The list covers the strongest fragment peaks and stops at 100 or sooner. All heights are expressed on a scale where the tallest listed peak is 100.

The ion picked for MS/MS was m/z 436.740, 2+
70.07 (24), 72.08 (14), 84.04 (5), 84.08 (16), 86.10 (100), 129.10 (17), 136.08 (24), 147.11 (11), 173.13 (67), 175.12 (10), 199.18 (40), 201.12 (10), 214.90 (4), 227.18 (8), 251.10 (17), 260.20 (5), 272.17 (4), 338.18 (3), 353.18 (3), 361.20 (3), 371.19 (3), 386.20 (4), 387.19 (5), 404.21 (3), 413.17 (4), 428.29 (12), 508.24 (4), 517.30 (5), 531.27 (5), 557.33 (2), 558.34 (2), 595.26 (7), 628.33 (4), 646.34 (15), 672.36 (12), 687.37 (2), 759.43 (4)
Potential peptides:
* SLDEPALK (secure, 99%)
Intensity explained: 60%
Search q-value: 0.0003
From protein: Mediator of RNA polymerase II transcription subunit 16 (Med16, Q6PGF3)
Protein positions: 400-407
Organism: Mus musculus
Observed mass: 871.465 Da
Identified fragments:
m/z 70.07: P immonium
m/z 84.04: E-H2O immonium
m/z 84.08: K-NH3 immonium
m/z 86.10: L/I immonium
m/z 129.10: y1-H2O
m/z 147.11: y1
m/z 173.13: a2
m/z 201.12: b2
m/z 260.20: y2
m/z 413.17: int. DEPA
m/z 428.29: y4
m/z 557.33: y5
m/z 672.36: y6
Likely also present: LIEIQEK [z=2] - b2 227.18, y3 404.21, y4 517.30, y5 646.34, y6 759.43

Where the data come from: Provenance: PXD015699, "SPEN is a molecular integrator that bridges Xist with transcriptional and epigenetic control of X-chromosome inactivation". Source species: Mus musculus. Conditions of this sample: material: nuclear extract; extract: GFP-trap immunoprecipitate. The enzyme used for digestion was trypsin. The mass spectrometer used was Q Exactive HF-X, with HCD as the fragmentation method.